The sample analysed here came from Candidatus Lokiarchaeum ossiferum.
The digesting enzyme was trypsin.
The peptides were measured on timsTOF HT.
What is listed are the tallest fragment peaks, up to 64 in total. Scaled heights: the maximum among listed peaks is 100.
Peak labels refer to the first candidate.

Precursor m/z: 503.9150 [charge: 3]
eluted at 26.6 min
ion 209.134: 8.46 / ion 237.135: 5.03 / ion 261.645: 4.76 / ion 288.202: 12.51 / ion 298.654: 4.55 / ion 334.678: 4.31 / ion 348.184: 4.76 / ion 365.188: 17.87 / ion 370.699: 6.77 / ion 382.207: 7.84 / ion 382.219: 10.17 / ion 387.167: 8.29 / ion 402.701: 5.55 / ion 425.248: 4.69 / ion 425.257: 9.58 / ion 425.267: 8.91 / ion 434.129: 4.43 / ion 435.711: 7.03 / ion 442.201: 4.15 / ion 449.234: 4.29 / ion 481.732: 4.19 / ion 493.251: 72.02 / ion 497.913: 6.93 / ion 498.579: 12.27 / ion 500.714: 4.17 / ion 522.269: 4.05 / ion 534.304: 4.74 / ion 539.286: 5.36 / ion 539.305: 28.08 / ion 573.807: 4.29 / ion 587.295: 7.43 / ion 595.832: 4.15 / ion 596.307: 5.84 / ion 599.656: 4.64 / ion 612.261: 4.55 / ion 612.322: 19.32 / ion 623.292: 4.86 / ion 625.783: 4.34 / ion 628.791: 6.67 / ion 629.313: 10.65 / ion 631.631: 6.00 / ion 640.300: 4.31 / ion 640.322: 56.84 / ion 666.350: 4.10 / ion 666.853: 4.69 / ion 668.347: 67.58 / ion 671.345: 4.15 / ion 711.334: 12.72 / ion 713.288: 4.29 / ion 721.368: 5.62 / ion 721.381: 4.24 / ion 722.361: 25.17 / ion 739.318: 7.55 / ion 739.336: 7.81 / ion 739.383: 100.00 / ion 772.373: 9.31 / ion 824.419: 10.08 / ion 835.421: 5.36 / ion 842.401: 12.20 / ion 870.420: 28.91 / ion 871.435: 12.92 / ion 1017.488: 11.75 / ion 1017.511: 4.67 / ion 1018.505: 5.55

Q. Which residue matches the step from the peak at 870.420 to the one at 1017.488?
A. Here the gap is 147.068, a match for phenylalanine (F) with its residue mass of 147.068.

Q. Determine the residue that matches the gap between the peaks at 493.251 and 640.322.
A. The observed gap, 147.071, agrees with the residue mass of phenylalanine (F), 147.068.

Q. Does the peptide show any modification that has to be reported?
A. None.

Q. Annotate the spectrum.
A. [(237.135, "b(2)+"), (261.645, "y(4)-NH3++"), (288.202, "y(2)+"), (334.678, "y(5)++"), (365.188, "b(3)+"), (425.267, "y(3)+"), (435.711, "y(7)++"), (493.251, "b(4)+"), (497.913, "prec-H2O+++"), (522.269, "y(4)-NH3+"), (539.305, "y(4)+"), (612.322, "a(5)+"), (623.292, "b(5)-NH3+"), (628.791, "y(10)-NH3++"), (640.322, "b(5)+"), (668.347, "y(5)+"), (721.368, "y(6)-H2O+"), (722.361, "y(6)-NH3+"), (739.383, "y(6)+"), (842.401, "b(7)+"), (870.420, "y(7)+"), (1017.488, "y(8)+")]

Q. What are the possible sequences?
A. HVQQFMAENHLR [very strong]

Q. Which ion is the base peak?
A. At m/z 739.383: y(6)+, corresponding to the last 6 residues (AENHLR), charge 1+.

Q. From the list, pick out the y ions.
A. y2, y3, y4, y5, y6, y7 and y8.

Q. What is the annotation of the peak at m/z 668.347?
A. The peak at m/z 668.347 belongs to y(5)+, i.e. the last 5 residues (ENHLR), charge 1+.

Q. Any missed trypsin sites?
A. It has none.